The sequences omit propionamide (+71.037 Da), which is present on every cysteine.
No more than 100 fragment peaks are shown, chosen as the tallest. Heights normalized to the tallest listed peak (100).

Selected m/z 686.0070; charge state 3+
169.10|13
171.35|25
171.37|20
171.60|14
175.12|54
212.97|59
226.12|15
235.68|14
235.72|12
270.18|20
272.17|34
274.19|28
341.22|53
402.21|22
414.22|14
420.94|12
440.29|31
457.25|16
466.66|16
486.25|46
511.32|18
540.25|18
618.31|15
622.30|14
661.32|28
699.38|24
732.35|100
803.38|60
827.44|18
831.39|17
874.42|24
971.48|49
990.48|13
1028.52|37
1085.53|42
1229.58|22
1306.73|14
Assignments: y6 732.35, y7 803.38, y1 175.12, y9 971.48, y9 2+ 486.25, b12 1085.53, b11 1028.52, y2 274.19, y5 661.32, y8 874.42, b7 699.38, b4 402.21, y13 1229.58, b8 827.44, b14-H2O 2+ 618.31, internal-GPA 226.12, b8 2+ 414.22, internal-PA 169.10
Proposed peptide: TGSRPSIQGGSGPAAAEEEVR (confidence 99%)
Calculated monoisotopic mass: 2054.9981 Da
Matched intensity: 59%
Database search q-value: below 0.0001
Source protein: Diacylglycerol O-acyltransferase 1 (DGAT1, Q8MK44)
Species: Bos taurus
Observed mass: 2054.999 Da
Residues the ladder does not order: T1-R4, P5-I7, G9-S11

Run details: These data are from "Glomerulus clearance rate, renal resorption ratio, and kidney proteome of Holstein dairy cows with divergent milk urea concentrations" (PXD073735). The analysed material came from Bos taurus. Conditions of this sample: strain: German Holstein; material: kidney cortex and medulla; medium: total mixed ration, 15% crude protein. Proteins were subjected to digestion with trypsin. The experiment used Q Exactive HF as its mass spectrometer.